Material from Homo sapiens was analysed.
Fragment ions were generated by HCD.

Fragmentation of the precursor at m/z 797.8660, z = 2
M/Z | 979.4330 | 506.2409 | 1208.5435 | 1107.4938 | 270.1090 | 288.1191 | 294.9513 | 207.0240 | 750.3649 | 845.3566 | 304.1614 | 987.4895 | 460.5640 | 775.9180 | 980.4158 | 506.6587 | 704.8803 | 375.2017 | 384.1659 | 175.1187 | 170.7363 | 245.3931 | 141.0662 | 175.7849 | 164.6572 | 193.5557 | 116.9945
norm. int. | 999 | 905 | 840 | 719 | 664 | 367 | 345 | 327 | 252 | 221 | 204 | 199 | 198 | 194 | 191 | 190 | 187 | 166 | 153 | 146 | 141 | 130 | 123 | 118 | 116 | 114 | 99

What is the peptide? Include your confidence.
GTEVTQNDMIMAER, 99%

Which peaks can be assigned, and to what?
175.1187: y(1), 304.1614: y(2), 375.2017: y(3), 506.2409: y(4), 750.3649: y(6), 979.4330: y(8), 1107.4938: y(9), 1208.5435: y(10), 288.1191: b(3), 845.3566: b(8), 141.0662: b(2)-H2O, 270.1090: b(3)-H2O

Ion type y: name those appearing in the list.
y1, y2, y3, y4, y6, y8, y9 and y10.